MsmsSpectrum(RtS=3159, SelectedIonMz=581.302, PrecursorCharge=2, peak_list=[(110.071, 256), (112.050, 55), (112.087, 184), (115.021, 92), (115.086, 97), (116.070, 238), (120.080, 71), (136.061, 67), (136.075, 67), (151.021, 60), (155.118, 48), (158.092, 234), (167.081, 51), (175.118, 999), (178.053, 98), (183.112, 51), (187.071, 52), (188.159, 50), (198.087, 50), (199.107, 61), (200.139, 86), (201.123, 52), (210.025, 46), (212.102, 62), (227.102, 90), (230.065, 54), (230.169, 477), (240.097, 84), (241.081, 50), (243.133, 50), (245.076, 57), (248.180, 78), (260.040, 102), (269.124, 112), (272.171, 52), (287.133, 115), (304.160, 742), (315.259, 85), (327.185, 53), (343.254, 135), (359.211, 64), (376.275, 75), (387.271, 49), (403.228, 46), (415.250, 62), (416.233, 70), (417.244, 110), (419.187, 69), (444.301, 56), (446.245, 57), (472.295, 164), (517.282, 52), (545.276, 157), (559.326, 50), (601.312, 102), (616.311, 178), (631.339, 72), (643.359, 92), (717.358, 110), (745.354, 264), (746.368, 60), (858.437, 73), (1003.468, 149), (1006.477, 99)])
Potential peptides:
* (+229.16)-GEEAELER - 0.98
Modifications: a TMT 6/10/11-plex tag on the N-terminus
Elemental formula: C45[13C]4H81N12[15N]O19
Intensity explained: 49%
Backbone bonds with an ion: 6 of 7
Source protein: FERM domain-containing protein 4A (FRMD4A, Q9P2Q2)
Organism: Homo sapiens
Precursor neutral mass: 1160.589 Da
Residues the ladder does not order: G1-E2
Peaks accounted for: 175.118 y1; 304.160 y2; 417.244 y3; 746.368 y6; 416.233 b2; 545.276 b3; 616.311 b4; 745.354 b5; 858.437 b6; 158.092 y1-NH3; 287.133 y2-NH3; 517.282 a3; 717.358 a5; 112.087 Imm-R-NH3; 230.169 tag ion

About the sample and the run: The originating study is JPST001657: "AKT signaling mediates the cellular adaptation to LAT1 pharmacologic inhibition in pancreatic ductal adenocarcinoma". The sample derives from Homo sapiens. Sample conditions: strain: MIA PaCa-2; material: cells. The enzyme used for digestion was trypsin. Mass spectrometer used: Q Exactive.